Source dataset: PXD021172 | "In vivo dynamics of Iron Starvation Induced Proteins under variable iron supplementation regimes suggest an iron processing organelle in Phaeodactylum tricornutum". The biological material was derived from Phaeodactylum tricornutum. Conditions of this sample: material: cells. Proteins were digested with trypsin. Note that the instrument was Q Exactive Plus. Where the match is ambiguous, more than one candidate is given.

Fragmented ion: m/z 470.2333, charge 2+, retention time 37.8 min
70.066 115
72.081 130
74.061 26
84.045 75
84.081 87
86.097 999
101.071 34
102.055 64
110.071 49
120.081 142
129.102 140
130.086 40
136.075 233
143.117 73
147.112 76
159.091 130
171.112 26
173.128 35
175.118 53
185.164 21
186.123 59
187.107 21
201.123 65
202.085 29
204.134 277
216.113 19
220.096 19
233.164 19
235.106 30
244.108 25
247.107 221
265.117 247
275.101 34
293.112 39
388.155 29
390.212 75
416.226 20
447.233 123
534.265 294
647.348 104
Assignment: EYLSGWGK
Probability: 0.99
Competing matches: none found
Modified residues: none
Precursor error: +2.4 ppm
Matched intensity: 76%
Organism: Phaeodactylum tricornutum
Marked peaks:
y1 147.11
y2 204.13
y3 390.21
y4 447.23
y5 534.27
y6 647.35
b2 293.11
y1-H2O 129.10
y1-NH3 130.09
y2-H2O 186.12
y2-NH3 187.11
b2-H2O 275.10
a1 102.06
a2 265.12
internal-LS-CO 173.13
internal-LS 201.12
internal-GW-CO 216.11
internal-GW 244.11
imm E-H2O 84.05
imm K-NH3 84.08
imm L/I 86.10
imm Y 136.08
imm W 159.09